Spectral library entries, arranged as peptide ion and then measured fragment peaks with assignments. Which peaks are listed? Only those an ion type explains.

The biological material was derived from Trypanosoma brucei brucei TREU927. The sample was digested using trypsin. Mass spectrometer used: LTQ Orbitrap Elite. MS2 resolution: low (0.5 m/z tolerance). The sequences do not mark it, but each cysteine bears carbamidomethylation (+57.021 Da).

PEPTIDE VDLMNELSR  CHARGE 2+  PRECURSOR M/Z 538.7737
1. [978.52, 59] [y8 isotope]
2. [977.57, 89] [y8]
3. [863.57, 189] [y7 isotope]
4. [862.54, 589] [y7]
5. [815.57, 85] [b7]
6. [750.51, 180] [y6 isotope]
7. [749.47, 509] [y6]
8. [702.45, 120] [b6]
9. [684.29, 57] [b6-H2O]
10. [619.44, 141] [y5 isotope]
11. [618.38, 1000] [y5]
12. [555.30, 73] [b5-H2O]
13. [529.59, 447] [prec-H2O++]
14. [504.38, 160] [y4]
15. [459.19, 135] [b4]
16. [375.30, 255] [y3]
17. [328.15, 257] [b3]
18. [262.21, 348] [y2]
19. [244.22, 215] [y2-H2O]
20. [215.15, 146] [b2]
21. [175.18, 73] [y1]
Confidence in the match: near certain, 99%

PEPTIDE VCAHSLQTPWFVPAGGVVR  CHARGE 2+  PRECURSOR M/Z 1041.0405
1. [1615.04, 108] [y15 isotope]
2. [1614.03, 156] [y15]
3. [1527.89, 108] [y14 isotope]
4. [1526.98, 106] [y14]
5. [1427.81, 295] [b12 isotope]
6. [1426.89, 361] [b12]
7. [1414.91, 158] [y13 isotope]
8. [1413.96, 192] [y13]
9. [1408.84, 52] [b12-H2O]
10. [1397.98, 49] [y13-NH3 isotope]
11. [1396.93, 69] [y13-NH3]
12. [1395.91, 44] [y13-H2O]
13. [1328.80, 115] [b11 isotope]
14. [1327.73, 150] [b11]
15. [1286.85, 237] [y12 isotope]
16. [1285.83, 346] [y12]
17. [1185.76, 750] [y11 isotope]
18. [1184.76, 1000] [y11]
19. [1181.73, 43] [b10 isotope]
20. [1180.75, 47] [b10]
21. [1032.27, 39] [prec-H2O++]
22. [911.79, 71] [y17++]
23. [902.71, 99] [y9 isotope]
24. [901.61, 149] [y9]
25. [898.52, 122] [b8 isotope]
26. [897.47, 347] [b8]
27. [880.59, 156] [b8-H2O isotope]
28. [879.54, 237] [b8-H2O]
29. [876.27, 162] [y16++]
30. [797.46, 83] [b7 isotope]
31. [796.46, 188] [b7]
32. [778.46, 55] [b7-H2O]
33. [768.54, 37] [a7]
34. [755.59, 67] [y8 isotope]
35. [754.53, 270] [y8]
36. [669.38, 55] [b6 isotope]
37. [668.37, 139] [b6]
38. [656.50, 194] [y7 isotope]
39. [655.44, 853] [y7]
40. [650.35, 85] [b6-H2O]
41. [555.36, 97] [b5]
42. [487.37, 34] [y5]
43. [468.20, 110] [b4]
Confidence in the match: near certain, 99%

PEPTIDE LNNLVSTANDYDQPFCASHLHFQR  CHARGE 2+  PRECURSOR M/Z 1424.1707
1. [1921.02, 90] [y15]
2. [1806.77, 402] [y14 isotope]
3. [1805.82, 493] [y14]
4. [1643.89, 104] [y13 isotope]
5. [1642.83, 94] [y13]
6. [1528.79, 631] [y12 isotope]
7. [1527.74, 1000] [y12]
8. [1511.79, 177] [y12-NH3 isotope]
9. [1510.84, 439] [y12-NH3]
10. [1509.71, 67] [y12-H2O]
11. [1400.81, 331] [y11 isotope]
12. [1399.73, 727] [y11]
13. [1321.75, 48] [b12 isotope]
14. [1320.67, 151] [b12]
15. [1302.66, 185] [y10]
16. [1156.55, 37] [y9 isotope]
17. [1155.58, 133] [y9]
18. [1104.09, 85] [y18++]
19. [1053.42, 45] [y17++]
20. [995.60, 79] [y8]
21. [924.56, 130] [y7]
22. [906.61, 43] [y7-H2O]
23. [903.59, 87] [y14++]
24. [837.52, 48] [y6]
25. [822.16, 36] [y13++]
26. [764.45, 40] [y12++]
27. [755.46, 39] [y12-H2O++]
28. [700.44, 136] [y5]
29. [587.35, 143] [y4]
30. [554.38, 38] [b5]
31. [450.35, 48] [y3]
Confidence in the match: near certain, 99%

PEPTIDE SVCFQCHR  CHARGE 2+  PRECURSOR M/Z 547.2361
1. [920.48, 14] [b7 isotope]
2. [919.56, 30] [b7]
3. [908.42, 113] [y6 isotope]
4. [907.44, 227] [y6]
5. [782.39, 11] [b6]
6. [748.48, 69] [y5 isotope]
7. [747.44, 158] [y5]
8. [601.34, 25] [y4 isotope]
9. [600.35, 170] [y4]
10. [538.47, 184] [prec-H2O++]
11. [503.83, 47] [y7++]
12. [494.28, 23] [b4]
13. [473.39, 30] [y3 isotope]
14. [472.32, 150] [y3]
15. [454.33, 1000] [y6++ or y3-H2O]
16. [347.12, 90] [b3]
17. [312.23, 48] [y2]
18. [187.16, 37] [b2]
19. [175.15, 37] [y1]
20. [159.12, 47] [a2]
Confidence in the match: near certain, 99%

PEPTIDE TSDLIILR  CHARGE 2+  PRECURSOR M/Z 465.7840
1. [756.57, 51] [b7]
2. [743.45, 151] [y6 isotope]
3. [742.55, 859] [y6]
4. [644.66, 45] [b6 isotope]
5. [643.48, 183] [b6]
6. [628.47, 81] [y5 isotope]
7. [627.54, 216] [y5]
8. [530.30, 279] [b5]
9. [515.50, 113] [y4 isotope]
10. [514.54, 706] [y4]
11. [512.39, 52] [b5-H2O]
12. [456.95, 976] [prec-H2O++]
13. [418.21, 84] [b4 isotope]
14. [417.22, 376] [b4]
15. [402.33, 98] [y3 isotope]
16. [401.31, 1000] [y3]
17. [399.25, 84] [b4-H2O]
18. [389.20, 151] [a4]
19. [304.13, 248] [b3]
20. [288.27, 280] [y2]
21. [286.17, 119] [b3-H2O]
22. [189.07, 302] [b2]
23. [161.11, 198] [a2]
Confidence in the match: near certain, 99%